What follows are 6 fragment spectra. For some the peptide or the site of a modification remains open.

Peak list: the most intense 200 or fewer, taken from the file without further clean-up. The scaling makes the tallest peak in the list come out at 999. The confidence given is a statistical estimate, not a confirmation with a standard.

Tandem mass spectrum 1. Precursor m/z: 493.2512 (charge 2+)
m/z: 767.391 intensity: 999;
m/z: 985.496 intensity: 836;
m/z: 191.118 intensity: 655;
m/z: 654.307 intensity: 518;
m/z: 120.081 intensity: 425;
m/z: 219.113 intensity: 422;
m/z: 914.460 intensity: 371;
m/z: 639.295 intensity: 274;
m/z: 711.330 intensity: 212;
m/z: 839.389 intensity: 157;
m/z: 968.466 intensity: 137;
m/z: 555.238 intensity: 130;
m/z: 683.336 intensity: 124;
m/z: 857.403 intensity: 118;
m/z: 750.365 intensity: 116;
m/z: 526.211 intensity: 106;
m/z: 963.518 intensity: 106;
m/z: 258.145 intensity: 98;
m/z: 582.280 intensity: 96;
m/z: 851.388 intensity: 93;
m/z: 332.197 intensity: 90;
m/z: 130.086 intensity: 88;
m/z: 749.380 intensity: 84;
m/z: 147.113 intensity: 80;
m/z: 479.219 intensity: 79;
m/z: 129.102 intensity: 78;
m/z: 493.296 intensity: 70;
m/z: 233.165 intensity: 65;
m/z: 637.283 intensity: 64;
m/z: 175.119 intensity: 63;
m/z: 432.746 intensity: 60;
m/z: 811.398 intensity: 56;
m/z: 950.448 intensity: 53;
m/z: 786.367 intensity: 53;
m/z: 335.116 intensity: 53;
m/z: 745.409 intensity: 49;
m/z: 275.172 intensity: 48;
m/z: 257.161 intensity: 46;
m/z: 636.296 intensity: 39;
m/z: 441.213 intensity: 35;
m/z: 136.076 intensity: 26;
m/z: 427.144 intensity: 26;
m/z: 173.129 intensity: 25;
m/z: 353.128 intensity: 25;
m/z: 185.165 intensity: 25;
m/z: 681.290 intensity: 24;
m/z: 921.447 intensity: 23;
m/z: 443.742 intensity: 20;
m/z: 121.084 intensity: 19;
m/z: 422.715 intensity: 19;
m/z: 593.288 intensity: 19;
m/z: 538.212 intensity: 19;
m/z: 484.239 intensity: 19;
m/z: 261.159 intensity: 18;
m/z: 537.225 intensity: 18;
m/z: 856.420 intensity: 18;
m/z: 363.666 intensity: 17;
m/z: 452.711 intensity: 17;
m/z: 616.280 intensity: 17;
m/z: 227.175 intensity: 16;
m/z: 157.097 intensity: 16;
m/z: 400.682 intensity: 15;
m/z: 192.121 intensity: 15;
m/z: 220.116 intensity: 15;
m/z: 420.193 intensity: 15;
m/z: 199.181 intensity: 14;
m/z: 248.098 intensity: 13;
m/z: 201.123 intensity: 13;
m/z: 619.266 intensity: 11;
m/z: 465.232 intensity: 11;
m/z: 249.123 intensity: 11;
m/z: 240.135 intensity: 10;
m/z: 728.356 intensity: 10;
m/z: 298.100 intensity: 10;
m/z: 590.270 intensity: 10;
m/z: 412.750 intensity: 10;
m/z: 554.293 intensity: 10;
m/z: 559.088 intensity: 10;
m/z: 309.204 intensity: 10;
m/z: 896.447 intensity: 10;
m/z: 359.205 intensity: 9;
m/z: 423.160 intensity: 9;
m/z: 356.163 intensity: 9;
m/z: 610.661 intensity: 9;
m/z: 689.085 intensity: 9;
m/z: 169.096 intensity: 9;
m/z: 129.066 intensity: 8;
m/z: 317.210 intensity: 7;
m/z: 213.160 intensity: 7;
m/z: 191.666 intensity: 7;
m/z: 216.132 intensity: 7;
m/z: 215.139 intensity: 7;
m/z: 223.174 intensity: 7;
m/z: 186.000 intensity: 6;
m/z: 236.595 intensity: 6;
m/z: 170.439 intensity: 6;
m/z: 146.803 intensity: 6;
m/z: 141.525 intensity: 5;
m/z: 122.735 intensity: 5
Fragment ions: 147.113 = y1 +K, 275.172 = y2 +Q, 555.238 = y4 +E(+21.98)E, 654.307 = y5 +V, 767.391 = y6 +L, 914.460 = y7 +F, 219.113 = b2 +AF, 332.197 = b3 +L, 711.330 = b6 +VE(+21.98)E, 839.389 = b7 +Q, 129.102 = y1-H2O, 130.086 = y1-NH3, 257.161 = y2-H2O, 258.145 = y2-NH3, 537.225 = y4-H2O, 538.212 = y4-NH3, 636.296 = y5-H2O, 637.283 = y5-NH3, 749.380 = y6-H2O, 750.365 = y6-NH3, 896.447 = y7-H2O, 191.118 = a2, 683.336 = a6, 811.398 = a7, 985.496 = precursor, 185.165 = internal-LV-CO, 213.160 = internal-LV, 233.165 = internal-FL-CO, 261.159 = internal-FL, 120.081 = immonium F, 121.084 = immonium F isotope, 192.121 = a2 isotope, 220.116 = b2 isotope
Possible sequences:
1. AFLVEEQK with a sodium ion in place of a proton (+21.982 Da) (unlocalised) (prob. 0.90)

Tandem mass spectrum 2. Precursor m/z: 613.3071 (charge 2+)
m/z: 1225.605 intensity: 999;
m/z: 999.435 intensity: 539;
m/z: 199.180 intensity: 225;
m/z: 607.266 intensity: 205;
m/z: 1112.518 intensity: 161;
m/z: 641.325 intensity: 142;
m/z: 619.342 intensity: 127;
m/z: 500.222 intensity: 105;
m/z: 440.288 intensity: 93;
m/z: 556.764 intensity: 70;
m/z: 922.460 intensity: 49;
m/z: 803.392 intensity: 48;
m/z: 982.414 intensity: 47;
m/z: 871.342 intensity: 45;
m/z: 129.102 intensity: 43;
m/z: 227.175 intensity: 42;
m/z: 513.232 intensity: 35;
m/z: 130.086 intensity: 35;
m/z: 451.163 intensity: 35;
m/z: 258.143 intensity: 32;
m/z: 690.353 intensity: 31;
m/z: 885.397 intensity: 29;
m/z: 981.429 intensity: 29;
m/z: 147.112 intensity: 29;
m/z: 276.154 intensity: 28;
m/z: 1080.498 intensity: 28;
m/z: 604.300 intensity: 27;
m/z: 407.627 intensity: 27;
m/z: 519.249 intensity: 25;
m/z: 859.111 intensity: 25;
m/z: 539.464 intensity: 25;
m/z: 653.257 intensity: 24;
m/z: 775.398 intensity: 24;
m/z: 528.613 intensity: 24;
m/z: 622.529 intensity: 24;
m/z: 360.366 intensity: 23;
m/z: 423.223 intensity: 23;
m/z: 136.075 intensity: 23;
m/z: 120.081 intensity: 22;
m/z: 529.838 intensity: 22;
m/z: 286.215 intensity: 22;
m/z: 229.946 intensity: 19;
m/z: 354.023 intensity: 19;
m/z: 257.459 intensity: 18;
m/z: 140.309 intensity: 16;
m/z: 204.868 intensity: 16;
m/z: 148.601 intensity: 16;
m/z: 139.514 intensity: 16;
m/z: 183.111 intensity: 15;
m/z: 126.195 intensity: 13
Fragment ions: 147.112 = y1 +K, 276.154 = y2 +E, 423.223 = y3 +F, 619.342 = y5 +PV, 885.397 = y7 +E(+21.98)D, 999.435 = y8 +N, 500.222 = y8++, 1112.518 = y9 +L, 556.764 = y9++, 227.175 = b2 +LL, 607.266 = b5 +NE(+21.98)D, 803.392 = b7 +PV, 129.102 = y1-H2O, 130.086 = y1-NH3, 258.143 = y2-H2O, 981.429 = y8-H2O, 982.414 = y8-NH3, 199.180 = a2, 775.398 = a7, 604.300 = precursor-H2O++, 1225.605 = precursor, 120.081 = immonium F
Possible sequences:
1. LLNEDPVFEK, carrying a sodium ion in place of a proton (+21.982 Da) at an undetermined site (prob. 0.45)
2. ILNEDPVFEK and a sodium ion in place of a proton (+21.982 Da), position not fixed by the fragments (prob. 0.45)
Leucine and isoleucine cannot be told apart here.

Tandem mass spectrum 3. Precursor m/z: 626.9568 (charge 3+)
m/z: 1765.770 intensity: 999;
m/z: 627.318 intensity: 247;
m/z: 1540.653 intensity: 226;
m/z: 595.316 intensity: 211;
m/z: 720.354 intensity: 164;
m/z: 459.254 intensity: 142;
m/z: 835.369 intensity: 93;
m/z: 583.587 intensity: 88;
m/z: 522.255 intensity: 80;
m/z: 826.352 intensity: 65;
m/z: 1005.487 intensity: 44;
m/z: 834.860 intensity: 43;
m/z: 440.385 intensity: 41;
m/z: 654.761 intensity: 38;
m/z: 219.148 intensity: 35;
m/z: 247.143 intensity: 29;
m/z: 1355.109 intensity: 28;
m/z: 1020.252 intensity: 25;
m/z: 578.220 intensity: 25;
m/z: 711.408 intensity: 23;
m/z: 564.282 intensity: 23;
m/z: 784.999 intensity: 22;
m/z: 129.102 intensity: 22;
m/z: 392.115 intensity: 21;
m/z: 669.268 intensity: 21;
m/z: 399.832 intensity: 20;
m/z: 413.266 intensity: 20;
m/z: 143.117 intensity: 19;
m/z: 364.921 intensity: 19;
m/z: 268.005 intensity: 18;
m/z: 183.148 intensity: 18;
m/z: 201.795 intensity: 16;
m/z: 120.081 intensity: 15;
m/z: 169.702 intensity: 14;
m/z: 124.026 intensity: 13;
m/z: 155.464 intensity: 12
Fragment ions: 459.254 = y5, 1540.653 = y14, 834.860 = y15++ +Q, 1765.770 = y16 +P, 129.102 = y1-H2O, 826.352 = y15-NH3++, 183.148 = a2
Possible sequences:
1. LPQDLSEEIEEDPTGGK with a sodium ion in place of a proton (+21.982 Da) (unlocalised) (prob. 0.40)
2. anything else (prob. 0.60)

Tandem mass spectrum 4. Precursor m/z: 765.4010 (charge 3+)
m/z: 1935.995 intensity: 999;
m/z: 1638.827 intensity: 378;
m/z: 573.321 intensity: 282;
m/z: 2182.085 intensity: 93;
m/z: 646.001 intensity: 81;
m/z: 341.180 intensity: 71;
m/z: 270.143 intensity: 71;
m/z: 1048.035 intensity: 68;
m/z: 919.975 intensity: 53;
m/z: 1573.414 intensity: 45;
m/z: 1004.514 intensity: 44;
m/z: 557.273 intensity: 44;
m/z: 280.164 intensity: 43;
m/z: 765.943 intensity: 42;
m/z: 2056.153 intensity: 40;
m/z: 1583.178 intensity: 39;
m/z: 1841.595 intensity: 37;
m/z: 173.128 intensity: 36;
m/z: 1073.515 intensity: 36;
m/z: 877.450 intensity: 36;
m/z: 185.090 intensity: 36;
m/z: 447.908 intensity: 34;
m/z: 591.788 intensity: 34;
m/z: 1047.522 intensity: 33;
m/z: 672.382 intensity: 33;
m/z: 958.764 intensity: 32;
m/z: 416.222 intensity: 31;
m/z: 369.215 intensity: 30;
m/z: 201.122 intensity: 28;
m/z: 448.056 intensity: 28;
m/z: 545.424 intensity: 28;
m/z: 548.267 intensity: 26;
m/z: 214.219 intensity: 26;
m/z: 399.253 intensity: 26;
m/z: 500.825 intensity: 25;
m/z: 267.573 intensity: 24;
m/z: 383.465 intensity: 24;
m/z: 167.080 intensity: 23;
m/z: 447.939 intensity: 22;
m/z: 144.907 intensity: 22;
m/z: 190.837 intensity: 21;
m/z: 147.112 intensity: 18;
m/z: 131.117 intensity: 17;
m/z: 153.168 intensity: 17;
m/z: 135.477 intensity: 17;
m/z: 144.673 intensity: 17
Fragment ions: 147.112 = y1 +K, 573.321 = y5, 1638.827 = y14, 919.975 = y16++ +SL, 1935.995 = y17 +P, 201.122 = b2 +LS, 270.143 = b3-H2O, 341.180 = b4-H2O, 173.128 = a2, 167.080 = internal-PS-H2O, 185.090 = internal-PS
Possible sequences:
1. LSSAPSLPEVQLSQYVPSLEK + a sodium ion in place of a proton (+21.982 Da) (site open) (prob. 0.40)
2. anything else (prob. 0.60)

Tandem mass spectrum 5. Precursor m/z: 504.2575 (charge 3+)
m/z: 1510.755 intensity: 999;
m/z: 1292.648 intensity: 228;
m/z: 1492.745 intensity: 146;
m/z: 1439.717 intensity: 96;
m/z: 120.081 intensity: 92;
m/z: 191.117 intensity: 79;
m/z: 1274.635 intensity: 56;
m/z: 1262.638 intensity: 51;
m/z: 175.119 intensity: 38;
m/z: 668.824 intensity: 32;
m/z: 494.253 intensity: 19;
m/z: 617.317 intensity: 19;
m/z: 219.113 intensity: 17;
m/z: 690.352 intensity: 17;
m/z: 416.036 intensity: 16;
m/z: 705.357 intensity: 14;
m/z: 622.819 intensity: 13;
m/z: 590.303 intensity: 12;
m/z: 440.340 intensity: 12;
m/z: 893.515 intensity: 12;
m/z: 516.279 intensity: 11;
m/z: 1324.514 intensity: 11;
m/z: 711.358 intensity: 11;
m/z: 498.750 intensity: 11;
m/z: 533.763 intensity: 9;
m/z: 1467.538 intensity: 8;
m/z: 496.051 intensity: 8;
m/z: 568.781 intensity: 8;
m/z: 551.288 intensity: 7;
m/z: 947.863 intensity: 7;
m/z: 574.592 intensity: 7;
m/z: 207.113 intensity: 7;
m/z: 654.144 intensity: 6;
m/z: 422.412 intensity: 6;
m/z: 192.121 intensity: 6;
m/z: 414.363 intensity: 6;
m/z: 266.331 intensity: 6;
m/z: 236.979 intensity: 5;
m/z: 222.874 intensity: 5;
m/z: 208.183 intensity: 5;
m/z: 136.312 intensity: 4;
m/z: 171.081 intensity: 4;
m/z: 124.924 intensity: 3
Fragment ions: 175.119 = y1 +R, 516.279 = y9++, 1292.648 = y12 +SSS, 1439.717 = y13 +F, 219.113 = b2 +AF, 551.288 = y10-NH3++, 1274.635 = y12-H2O, 711.358 = y13-H2O++, 191.117 = a2, 1510.755 = precursor, 120.081 = immonium F, 192.121 = a2 isotope
Possible sequences:
1. AFSSSPVVPLAIER with a calcium ion in place of two protons (+37.947 Da); the site is not settled (prob. 0.40)
2. anything else (prob. 0.60)

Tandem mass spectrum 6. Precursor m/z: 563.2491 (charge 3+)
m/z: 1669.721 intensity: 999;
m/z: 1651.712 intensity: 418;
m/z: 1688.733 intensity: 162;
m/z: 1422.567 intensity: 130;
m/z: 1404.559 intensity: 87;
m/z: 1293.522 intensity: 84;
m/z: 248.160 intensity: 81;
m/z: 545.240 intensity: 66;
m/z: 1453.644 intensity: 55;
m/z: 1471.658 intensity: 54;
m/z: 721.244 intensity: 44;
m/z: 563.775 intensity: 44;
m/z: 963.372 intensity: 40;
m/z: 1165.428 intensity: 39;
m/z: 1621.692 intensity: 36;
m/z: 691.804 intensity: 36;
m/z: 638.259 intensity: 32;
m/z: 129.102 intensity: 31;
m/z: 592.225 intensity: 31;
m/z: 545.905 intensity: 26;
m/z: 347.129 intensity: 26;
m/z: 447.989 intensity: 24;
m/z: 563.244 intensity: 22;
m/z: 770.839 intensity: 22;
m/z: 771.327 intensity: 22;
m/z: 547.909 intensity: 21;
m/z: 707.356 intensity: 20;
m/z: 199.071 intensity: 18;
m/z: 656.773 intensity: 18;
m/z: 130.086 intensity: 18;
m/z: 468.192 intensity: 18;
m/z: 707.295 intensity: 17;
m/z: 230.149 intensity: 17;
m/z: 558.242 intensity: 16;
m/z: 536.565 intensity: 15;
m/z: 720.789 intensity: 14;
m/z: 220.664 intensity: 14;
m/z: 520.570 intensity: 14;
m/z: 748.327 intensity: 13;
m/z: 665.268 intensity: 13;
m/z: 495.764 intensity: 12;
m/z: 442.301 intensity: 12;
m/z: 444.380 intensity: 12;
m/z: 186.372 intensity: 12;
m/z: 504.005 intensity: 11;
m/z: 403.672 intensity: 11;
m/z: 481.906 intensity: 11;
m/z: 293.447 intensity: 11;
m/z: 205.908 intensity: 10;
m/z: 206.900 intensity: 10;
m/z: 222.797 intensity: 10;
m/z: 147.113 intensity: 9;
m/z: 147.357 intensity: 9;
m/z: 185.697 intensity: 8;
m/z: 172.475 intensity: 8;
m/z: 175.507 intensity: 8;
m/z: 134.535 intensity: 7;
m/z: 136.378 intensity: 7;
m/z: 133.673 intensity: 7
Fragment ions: 147.113 = y1 +K, 248.160 = y2 +T, 707.356 = y6, 1471.658 = y13, 720.789 = b13++, 129.102 = y1-H2O, 130.086 = y1-NH3, 230.149 = y2-H2O, 691.804 = y12-H2O++, 1453.644 = y13-H2O, 770.839 = y14-H2O++, 199.071 = b2-H2O, 721.244 = b7-H2O, 963.372 = b9-H2O, 1165.428 = b11-H2O, 1293.522 = b12-H2O, 1422.567 = b13-H2O
Possible sequences:
1. ESAGQVELESDKETK plus a calcium ion in place of two protons (+37.947 Da), site not determined (prob. 0.40)
2. anything else (prob. 0.60)

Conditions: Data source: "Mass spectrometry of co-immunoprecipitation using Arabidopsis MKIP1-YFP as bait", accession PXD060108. Derived from Arabidopsis thaliana. Digested with trypsin. For these measurements the instrument was Q Exactive. These are deconvoluted peaks, so an ion of higher charge, the precursor included, can appear at its 1+ m/z.